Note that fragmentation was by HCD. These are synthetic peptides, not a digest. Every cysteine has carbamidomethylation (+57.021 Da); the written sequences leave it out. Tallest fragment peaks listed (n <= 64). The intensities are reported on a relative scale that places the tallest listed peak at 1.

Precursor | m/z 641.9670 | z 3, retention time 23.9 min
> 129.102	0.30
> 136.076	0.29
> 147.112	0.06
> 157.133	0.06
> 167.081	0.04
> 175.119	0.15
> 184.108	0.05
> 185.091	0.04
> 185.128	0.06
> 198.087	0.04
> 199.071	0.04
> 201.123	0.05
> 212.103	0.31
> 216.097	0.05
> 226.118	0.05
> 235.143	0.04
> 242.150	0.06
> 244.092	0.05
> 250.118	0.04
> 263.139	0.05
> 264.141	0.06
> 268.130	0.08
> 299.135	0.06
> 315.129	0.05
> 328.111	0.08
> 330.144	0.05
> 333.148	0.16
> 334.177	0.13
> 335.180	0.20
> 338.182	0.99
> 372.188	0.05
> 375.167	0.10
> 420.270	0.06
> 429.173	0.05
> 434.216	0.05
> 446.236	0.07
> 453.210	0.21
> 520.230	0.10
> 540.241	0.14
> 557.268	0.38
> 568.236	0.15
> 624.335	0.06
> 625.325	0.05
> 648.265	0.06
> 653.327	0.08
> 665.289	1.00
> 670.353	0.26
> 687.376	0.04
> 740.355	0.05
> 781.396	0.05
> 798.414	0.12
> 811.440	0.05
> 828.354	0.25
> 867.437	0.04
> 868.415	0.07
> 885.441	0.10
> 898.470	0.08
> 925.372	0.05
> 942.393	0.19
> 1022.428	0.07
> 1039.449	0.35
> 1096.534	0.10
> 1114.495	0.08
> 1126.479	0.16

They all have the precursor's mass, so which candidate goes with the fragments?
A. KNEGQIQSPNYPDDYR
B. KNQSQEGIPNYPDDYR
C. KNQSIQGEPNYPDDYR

Candidate A. For the b and y ions, the match counts are 17 for A, 12 for B and 12 for C.

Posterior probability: 99%
Ions assigned:
  665.29 y5
  338.18 y2
  557.27 b5
  1039.45 y8
  212.10 PN internal
  136.08 imm(Y)
  670.35 b6
  828.35 y6
  453.21 y3
  942.39 y7
  333.15 y5^2+
  1126.48 y9
  175.12 y1
  568.24 y4
  540.24 b5-NH3
  798.41 b7
  1096.53 b10
  520.23 y8^2+
  885.44 b8
  375.17 PNY internal
  328.11 PDD internal
  653.33 b6-NH3
  868.42 b8-NH3
  1022.43 y8-NH3
  299.14 SPN internal
  242.15 QI internal
  648.27 y5-NH3
  226.12 b2-NH3
  429.17 NEGQ internal
  216.10 QS internal
  315.13 EGQ internal
  184.11 PN-CO internal
  925.37 y7-NH3
  434.22 b8-H2O^2+
  244.09 NE internal
  372.19 b3
  185.09 SP internal
  867.44 b8-H2O
  198.09 QS-H2O internal
  167.08 SP-H2O internal